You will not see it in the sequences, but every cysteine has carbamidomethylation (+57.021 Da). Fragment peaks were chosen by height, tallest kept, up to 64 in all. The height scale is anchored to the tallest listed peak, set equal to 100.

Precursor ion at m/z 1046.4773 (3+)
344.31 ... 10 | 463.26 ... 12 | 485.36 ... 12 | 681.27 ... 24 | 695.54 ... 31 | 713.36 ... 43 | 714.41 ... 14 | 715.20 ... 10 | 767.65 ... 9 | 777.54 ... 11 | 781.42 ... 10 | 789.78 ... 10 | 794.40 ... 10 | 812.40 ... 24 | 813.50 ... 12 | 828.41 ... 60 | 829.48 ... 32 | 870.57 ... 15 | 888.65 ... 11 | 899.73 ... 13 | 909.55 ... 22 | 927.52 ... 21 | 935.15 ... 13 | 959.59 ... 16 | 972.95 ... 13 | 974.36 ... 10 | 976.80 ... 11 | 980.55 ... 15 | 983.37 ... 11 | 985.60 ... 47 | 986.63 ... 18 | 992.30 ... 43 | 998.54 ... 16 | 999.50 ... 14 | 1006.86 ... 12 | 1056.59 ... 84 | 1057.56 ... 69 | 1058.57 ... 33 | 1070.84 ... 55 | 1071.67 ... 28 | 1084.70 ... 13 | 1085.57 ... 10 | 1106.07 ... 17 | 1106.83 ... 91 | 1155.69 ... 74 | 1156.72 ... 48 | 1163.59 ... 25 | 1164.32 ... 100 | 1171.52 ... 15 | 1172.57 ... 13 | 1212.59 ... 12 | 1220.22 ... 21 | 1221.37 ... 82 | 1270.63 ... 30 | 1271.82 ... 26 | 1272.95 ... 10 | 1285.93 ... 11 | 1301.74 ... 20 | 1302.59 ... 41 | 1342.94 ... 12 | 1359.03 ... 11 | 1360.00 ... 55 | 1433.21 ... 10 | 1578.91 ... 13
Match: SDAFDYLDAPVERVSMADVPMPYSHPVE
How sure: confident, 99%
Also possible: none in contention
Modifications: none
Monoisotopic mass: 3136.4158 Da
Error: -1.8 ppm
Matched intensity: 44%
Backbone bonds with an ion: 14 of 27
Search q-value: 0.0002
Organism: Schizosaccharomyces pombe
Neutral mass: 3136.410 Da
Order not shown by the fragments: S1-F4, P10-V14, S15-A17, P22-Y23, S24-H25, P26-E28
Marked peaks:
- 344.31: y3+
- 463.26: y4-H2O+
- 681.27: b6-H2O+
- 789.78: b14++
- 794.40: b7-H2O+
- 812.40: b7+
- 813.50: b7+ M+1
- 828.41: y7+
- 829.48: y7+ M+1
- 927.52: b8+
- 959.59: y8+
- 992.30: b18++
- 998.54: b9+
- 1056.59: y9+
- 1057.56: y9+ M+1
- 1070.84: y19++
- 1106.07: y20++
- 1155.69: b21++ or y10+
- 1163.59: y21++
- 1220.22: y22++
- 1270.63: y11+
- 1271.82: y11+ M+1
- 1285.93: b23++
- 1301.74: y23++
- 1359.03: y24++
- 1578.91: b14+

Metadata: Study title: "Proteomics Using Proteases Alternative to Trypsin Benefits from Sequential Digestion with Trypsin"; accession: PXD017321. Species sampled: Schizosaccharomyces pombe OY26. Spectra from LTQ Orbitrap Elite, fragmentation method CID. Low-resolution MS/MS; allow 0.5 m/z on fragment masses.